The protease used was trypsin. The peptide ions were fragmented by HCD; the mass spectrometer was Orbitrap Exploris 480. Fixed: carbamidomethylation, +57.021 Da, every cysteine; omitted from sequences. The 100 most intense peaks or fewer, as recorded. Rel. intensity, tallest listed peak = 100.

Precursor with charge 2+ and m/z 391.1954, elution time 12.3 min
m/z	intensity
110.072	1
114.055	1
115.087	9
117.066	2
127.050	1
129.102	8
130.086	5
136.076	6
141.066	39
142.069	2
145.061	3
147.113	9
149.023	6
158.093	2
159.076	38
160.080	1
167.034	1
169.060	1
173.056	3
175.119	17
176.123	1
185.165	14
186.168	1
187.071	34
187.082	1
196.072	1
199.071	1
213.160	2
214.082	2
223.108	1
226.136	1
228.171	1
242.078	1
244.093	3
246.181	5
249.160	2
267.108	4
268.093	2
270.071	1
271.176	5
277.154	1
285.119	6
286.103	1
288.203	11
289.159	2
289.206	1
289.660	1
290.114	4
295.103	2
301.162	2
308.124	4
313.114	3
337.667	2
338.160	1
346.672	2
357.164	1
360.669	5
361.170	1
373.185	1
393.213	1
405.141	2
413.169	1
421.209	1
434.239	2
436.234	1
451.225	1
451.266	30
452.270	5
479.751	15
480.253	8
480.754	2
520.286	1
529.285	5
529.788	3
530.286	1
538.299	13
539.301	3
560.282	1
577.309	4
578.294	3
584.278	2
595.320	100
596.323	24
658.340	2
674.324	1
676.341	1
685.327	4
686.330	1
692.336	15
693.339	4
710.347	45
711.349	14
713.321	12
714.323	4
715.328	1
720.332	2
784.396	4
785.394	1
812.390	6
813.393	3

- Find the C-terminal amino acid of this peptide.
  Arginine, written R.

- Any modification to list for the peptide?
  No, nothing to report.

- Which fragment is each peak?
  175.119 -> y1 +R | 288.203 -> y2 +I | 451.266 -> y3 +Y | 538.299 -> y4 +S | 595.320 -> y5 +G | 710.347 -> y6 +D | 187.071 -> b2 +AD | 244.093 -> b3 +G | 158.093 -> y1-17 | 271.176 -> y2-17 | 434.239 -> y3-17 | 520.286 -> y4-18 | 577.309 -> y5-18 | 578.294 -> y5-17 | 289.159 -> y5-18^2 | 692.336 -> y6-18 | 346.672 -> y6-18^2 | 169.060 -> b2-18 | 313.114 -> b4-18 | 159.076 -> a2 | 117.066 -> int GS-28 | 127.050 -> int GS-18 | 145.061 -> int GS | 173.056 -> int DG | 249.160 -> int YI-28 | 277.154 -> int YI | 290.114 -> int GSY-18 | 308.124 -> int GSY | 421.209 -> int GSYI | 136.076 -> Y immonium | 160.080 -> a2 iso1 | 176.123 -> y1 iso1 | 289.206 -> y2 iso1 | 289.660 -> y5-18^2 iso1 | 452.270 -> y3 iso1 | 539.301 -> y4 iso1 | 596.323 -> y5 iso1 | 693.339 -> y6-18 iso1 | 711.349 -> y6 iso1

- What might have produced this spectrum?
  ADGSYIR
Probability: 99%

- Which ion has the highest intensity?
  At m/z 595.320: y5, corresponding to the last 5 residues (GSYIR), charge 1+.

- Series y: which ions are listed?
  y1, y2, y3, y4, y5 and y6.

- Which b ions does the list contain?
  b2 and b3.